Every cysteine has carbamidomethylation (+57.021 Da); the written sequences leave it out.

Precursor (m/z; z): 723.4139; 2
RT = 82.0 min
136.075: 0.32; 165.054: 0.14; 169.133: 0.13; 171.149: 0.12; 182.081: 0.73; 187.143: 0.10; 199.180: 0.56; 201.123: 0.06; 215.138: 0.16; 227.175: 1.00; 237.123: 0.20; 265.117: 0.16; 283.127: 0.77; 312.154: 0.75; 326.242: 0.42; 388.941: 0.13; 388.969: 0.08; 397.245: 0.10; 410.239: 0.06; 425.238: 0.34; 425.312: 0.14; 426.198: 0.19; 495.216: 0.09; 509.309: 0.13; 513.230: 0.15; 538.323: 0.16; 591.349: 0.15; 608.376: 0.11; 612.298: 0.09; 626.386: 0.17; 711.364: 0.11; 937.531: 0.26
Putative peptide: LLVVSNPVDILTY, probability 65%; or IIVVSNPVDILTY, probability 35%
Leucine and isoleucine cannot be told apart here.
Precursor neutral mass: 1444.813 Da
Peak annotations for the leading candidate: Y immonium (136.075); y1 (182.081); int LT-CO (187.143); a2 (199.180); int LT (215.138); b2 (227.175); y2-H2O (265.117); y2 (283.127); int PVD (312.154); b3 (326.242); int PVDI (425.238); b4 (425.312); int NPVD (426.198); int PVDIL (538.323); b6-H2O (608.376); b6 (626.386); b9 (937.531)

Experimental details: Source species: Bos taurus. Sample conditions: strain: TBL20 (BL20 infected with Theileria annulata Hissar); material: extracellular vesicles from culture supernatant; treatment: Theileria annulata infection; time: 12 hours conditioning; medium: RPMI with 20% EV-depleted fetal calf serum; extract: ultracentrifugation EV pellet, tryptic digest. Proteins were digested with trypsin. Mass spectrometer: Q Exactive.